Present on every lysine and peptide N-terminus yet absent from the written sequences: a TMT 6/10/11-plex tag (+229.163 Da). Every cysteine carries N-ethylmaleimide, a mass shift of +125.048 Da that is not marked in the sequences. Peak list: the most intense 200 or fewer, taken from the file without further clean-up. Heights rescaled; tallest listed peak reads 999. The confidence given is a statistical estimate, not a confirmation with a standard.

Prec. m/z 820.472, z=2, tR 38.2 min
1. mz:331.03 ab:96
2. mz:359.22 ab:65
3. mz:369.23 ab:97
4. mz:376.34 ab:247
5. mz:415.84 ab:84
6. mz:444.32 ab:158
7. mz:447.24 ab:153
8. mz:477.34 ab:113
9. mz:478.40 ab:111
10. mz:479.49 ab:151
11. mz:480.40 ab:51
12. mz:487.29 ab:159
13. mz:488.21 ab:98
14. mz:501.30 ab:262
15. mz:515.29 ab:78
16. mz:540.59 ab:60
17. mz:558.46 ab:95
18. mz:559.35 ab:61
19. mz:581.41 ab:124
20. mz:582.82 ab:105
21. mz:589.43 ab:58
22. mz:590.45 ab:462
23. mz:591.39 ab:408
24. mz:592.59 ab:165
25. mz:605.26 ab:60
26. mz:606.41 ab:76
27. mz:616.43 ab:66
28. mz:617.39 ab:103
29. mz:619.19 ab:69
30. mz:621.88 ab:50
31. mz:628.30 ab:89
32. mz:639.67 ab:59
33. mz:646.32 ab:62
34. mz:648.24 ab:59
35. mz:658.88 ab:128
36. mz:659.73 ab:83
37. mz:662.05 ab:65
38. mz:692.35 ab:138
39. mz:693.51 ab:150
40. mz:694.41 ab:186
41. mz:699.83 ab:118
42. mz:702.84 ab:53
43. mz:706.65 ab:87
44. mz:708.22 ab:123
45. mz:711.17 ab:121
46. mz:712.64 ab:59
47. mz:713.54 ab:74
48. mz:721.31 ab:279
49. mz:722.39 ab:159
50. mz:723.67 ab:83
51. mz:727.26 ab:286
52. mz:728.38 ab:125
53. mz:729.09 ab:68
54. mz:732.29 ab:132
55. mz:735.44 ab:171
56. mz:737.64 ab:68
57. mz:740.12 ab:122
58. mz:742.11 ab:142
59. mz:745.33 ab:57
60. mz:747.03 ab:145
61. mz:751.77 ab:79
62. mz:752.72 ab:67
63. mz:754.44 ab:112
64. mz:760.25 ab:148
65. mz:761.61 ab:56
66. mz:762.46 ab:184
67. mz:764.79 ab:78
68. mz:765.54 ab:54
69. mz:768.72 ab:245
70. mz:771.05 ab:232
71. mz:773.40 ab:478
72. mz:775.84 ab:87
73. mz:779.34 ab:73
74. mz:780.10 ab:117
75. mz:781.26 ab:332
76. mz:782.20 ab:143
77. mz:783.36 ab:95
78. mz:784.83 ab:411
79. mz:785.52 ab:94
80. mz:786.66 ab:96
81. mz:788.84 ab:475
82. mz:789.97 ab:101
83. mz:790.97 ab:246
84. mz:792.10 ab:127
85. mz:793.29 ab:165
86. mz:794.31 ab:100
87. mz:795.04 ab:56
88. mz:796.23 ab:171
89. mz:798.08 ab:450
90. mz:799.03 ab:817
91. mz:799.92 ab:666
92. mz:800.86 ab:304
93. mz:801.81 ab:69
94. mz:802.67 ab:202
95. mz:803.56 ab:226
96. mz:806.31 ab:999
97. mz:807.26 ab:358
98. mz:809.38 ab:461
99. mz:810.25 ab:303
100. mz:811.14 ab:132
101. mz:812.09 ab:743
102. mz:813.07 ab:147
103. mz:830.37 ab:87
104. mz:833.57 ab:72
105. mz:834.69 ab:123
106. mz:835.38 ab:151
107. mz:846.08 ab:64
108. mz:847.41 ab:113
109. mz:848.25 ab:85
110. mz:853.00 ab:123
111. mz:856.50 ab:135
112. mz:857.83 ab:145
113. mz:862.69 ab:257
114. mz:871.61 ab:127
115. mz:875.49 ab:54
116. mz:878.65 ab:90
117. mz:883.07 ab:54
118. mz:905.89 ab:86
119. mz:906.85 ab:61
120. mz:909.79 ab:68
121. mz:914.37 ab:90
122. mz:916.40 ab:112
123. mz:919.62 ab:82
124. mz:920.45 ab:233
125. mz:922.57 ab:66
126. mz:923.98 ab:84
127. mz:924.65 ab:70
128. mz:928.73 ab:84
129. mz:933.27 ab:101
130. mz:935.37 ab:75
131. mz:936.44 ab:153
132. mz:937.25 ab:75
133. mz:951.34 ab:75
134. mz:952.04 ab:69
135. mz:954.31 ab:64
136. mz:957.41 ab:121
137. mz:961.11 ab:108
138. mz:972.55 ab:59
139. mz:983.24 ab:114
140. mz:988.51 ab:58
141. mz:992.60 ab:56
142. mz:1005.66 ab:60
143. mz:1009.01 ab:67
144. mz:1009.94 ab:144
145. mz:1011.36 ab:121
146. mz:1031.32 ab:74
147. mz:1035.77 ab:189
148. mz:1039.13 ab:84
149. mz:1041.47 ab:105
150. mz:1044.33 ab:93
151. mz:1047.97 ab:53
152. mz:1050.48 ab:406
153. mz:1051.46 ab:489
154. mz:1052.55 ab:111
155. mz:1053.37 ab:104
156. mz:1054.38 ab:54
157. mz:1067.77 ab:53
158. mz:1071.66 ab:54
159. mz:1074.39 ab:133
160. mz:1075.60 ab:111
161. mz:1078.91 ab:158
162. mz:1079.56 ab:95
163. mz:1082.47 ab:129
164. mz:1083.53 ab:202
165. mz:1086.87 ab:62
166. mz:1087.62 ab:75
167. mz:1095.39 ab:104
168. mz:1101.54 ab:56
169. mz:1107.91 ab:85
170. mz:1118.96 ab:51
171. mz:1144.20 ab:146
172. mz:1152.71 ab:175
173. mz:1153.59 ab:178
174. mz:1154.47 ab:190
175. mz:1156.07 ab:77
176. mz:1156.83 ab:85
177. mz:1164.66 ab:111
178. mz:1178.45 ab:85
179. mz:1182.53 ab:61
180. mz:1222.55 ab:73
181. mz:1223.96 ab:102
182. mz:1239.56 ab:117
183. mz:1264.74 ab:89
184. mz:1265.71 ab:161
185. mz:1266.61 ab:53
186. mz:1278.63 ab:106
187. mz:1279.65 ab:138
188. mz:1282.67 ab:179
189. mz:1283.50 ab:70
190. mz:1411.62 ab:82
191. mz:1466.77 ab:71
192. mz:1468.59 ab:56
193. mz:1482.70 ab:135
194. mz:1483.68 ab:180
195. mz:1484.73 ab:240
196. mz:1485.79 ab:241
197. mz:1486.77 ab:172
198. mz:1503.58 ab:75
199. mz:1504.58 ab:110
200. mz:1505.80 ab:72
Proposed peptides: {"EQAYLTDLTK": "98%"}
Mods: only the fixed ones | Share of listed intensity explained: 14% | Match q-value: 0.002 | Protein match: Gamma-tubulin complex component 6 (Tubgcp6, G5E8P0) | Protein positions: 1365-1374 | Taxon: Mus musculus | Neutral mass: 1638.929 Da
Peaks accounted for: 806.31 y5, 590.45 y3, 1050.48 b7, 807.26 y5 M+1, 721.31 b4, 376.34 y1, 1153.59 y8, 722.39 b4 M+1, 487.29 b2, 1082.47 y7, 477.34 y2, 331.03 a1, 558.46 b3, 1264.74 b9 or y9-NH3, 919.62 y6, 935.37 b6

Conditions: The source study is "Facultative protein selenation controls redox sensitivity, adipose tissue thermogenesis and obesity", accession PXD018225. The origin of the sample is Mus musculus. Cleaved with trypsin. Spectra from LTQ Orbitrap Velos, fragmentation method CID. Fragment m/z values are accurate only to about 0.5.